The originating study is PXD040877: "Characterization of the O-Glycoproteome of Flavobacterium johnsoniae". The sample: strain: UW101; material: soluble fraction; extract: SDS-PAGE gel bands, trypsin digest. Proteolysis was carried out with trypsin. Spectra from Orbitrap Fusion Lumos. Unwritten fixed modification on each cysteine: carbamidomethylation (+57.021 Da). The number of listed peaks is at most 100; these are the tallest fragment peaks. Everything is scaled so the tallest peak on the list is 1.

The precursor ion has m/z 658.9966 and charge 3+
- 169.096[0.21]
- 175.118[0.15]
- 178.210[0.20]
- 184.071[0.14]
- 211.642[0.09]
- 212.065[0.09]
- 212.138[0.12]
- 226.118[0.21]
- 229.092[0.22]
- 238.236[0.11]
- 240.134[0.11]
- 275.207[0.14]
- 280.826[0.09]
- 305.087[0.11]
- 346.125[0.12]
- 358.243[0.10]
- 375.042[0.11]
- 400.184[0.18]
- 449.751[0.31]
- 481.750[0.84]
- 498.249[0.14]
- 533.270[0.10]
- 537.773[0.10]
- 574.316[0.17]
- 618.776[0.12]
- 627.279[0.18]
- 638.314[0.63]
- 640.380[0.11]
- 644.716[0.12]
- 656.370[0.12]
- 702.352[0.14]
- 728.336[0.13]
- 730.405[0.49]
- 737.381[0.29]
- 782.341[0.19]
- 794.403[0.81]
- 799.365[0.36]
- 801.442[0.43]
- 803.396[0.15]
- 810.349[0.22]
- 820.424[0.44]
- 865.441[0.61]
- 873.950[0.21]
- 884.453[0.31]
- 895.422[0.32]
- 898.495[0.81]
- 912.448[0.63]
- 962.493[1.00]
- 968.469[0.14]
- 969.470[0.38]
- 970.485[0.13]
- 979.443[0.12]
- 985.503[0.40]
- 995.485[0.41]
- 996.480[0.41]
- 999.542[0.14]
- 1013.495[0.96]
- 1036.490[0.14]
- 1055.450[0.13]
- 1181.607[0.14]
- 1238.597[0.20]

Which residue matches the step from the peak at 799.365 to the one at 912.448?
The peaks are 113.083 apart, matching leucine or isoleucine (L/I) with residue mass 113.084.

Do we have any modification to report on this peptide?
Yes. Reportable: deamidation on N4 and oxidation on M16.

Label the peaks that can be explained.
internal PA at 169.10, b2-NH3 at 212.07, internal PAG at 226.12, b2 at 229.09, y2 at 275.21, y3-CH4SO at 358.24, b7^2 at 400.18, y9-CH4SO^2 at 449.75, y9^2 at 481.75, b9-H2O^2 at 498.25, y4-H2O at 533.27, y5-CH4SO at 574.32, y5 at 638.31, y7-CH4SO at 730.41, y6 at 737.38, b7-NH3 at 782.34, y7 at 794.40, b7 at 799.37, y8-CH4SO at 801.44, y8 at 865.44, y16^2 at 873.95, a8 at 884.45, b8-NH3 at 895.42, y9-CH4SO at 898.50, b8 at 912.45, y9 at 962.49, a9 at 985.50, b9-H2O at 995.49, b9-H2O 13C at 996.48, y10-CH4SO at 999.54, b9 at 1013.50, b12 at 1238.60

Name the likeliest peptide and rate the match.
#1 NNEN(deam)RVALTPAGVSEM(ox)KK - 95%

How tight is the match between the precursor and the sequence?
Using the theoretical m/z of 659.0020, one obtains an error of -8.1 ppm.